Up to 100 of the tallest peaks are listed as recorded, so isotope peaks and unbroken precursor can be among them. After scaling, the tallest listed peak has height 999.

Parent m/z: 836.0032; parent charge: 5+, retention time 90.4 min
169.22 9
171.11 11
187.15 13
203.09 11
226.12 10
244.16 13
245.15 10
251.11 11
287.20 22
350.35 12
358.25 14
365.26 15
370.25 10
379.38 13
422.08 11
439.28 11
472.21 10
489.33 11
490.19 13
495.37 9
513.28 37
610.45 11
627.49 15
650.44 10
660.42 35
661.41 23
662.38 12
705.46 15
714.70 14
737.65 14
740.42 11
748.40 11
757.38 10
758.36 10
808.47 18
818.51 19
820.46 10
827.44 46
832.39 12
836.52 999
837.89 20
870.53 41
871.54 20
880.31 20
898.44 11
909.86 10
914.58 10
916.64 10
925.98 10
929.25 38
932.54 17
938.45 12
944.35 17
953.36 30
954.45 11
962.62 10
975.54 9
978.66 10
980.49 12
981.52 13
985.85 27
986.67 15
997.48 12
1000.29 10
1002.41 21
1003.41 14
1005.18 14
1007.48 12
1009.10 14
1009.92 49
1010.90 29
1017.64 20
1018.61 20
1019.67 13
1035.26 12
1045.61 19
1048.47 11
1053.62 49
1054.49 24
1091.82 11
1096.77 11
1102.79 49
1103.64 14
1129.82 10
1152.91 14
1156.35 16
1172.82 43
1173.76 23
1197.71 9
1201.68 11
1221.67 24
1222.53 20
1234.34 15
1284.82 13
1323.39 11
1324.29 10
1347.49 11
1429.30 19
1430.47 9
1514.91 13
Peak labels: 171.11: b(2); 287.20: y(2); 379.38: b(7)^2+; 495.37: b(5)-18; 513.28: y(4); 610.45: b(11)^2+; 650.44: y(5); 660.42: b(6); 740.42: b(7)-17; 757.38: b(7); 870.53: b(8); 871.54: b(8) isotope; 1017.64: b(9); 1201.68: b(11)-18; 1514.91: y(26)^2+
Best hit: GLVDKFPLFMAVYKVCYEGQPVGEFIHCLQNHPEHM - highly likely, 90%
Modifications: none
Formula: C192H283N47O50S4
Monoisotopic mass: 4174.9930 Da
Precursor mass error: -3.2 ppm
Share of listed intensity explained: 10%
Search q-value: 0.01
Source protein: Glycerol-3-phosphate dehydrogenase [NAD(+)], cytoplasmic (GPD1, P21695)
Protein positions: 314-349
Observed mass: 4174.980 Da
Residues whose order the peaks leave open: G1-L2, V3-F6, V12-N31, P33-E34, H35-M36

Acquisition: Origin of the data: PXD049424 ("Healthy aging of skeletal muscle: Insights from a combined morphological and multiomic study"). The sample under study is from Homo sapiens. Sample details: material: skeletal muscle biopsy; clinical group: healthy (no neuromuscular disorder); extract: whole tissue protein lysate, tryptic digest. The proteins were cleaved with trypsin. Measured on Orbitrap Fusion Lumos (HCD). The fragment scans are low resolution (about ±0.5 m/z).